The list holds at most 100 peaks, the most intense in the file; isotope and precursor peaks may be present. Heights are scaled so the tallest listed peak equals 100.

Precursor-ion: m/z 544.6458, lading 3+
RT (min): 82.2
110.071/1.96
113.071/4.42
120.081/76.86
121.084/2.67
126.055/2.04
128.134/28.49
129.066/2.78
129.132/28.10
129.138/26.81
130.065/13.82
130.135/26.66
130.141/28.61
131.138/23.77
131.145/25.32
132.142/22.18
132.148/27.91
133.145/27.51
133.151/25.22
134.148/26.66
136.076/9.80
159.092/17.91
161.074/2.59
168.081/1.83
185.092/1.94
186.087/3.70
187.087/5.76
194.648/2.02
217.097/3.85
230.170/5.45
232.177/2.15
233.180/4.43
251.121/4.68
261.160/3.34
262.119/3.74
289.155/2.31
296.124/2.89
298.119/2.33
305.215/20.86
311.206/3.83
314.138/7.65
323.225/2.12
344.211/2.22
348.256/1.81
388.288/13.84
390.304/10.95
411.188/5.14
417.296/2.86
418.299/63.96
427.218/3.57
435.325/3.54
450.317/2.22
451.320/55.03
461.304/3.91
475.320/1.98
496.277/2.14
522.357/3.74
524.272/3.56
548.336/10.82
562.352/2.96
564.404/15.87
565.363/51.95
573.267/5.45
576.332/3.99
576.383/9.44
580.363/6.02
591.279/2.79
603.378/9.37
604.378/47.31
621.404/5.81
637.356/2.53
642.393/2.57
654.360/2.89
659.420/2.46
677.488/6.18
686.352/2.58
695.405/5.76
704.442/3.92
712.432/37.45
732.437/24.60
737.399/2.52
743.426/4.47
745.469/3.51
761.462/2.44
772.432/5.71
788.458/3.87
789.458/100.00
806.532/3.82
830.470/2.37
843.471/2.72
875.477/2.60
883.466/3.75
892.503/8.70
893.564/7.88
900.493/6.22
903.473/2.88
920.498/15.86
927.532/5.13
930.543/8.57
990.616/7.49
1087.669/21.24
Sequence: [TMTpro]-LWQGMFNK[TMTpro] (secure)
Chemical formula: C64[13C]14H120N14[15N]4O17S
Calculated monoisotopic mass: 1630.9151 Da
Error: +0.3 ppm
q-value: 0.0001
Annotation: 451.32 y1, 565.36 y2, 712.43 y3, 843.47 y4, 900.49 y5, 418.30 b1, 604.38 b2, 732.44 b3, 789.46 b4, 920.50 b5, 548.34 y2-NH3, 695.41 y3-NH3, 883.47 y5-NH3, 772.43 b4-NH3, 903.47 b5-NH3, 390.30 a1, 576.38 a2, 704.44 a3, 761.46 a4, 892.50 a5, 186.09 internal QG, 262.12 internal FN, 120.08 F immonium, 159.09 W immonium, 305.22 cleaved tag, 128.13 reporter, 129.13 reporter, 129.14 reporter, 130.14 reporter, 130.14 reporter, 131.14 reporter, 131.15 reporter, 132.14 reporter, 132.15 reporter, 133.15 reporter, 133.15 reporter, 134.15 reporter, 121.08 F immonium 13C

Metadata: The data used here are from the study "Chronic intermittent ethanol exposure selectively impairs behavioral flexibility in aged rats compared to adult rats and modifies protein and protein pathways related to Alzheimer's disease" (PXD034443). This sample is of Rattus norvegicus origin. Digestion: trypsin. The instrument used was Q Exactive HF.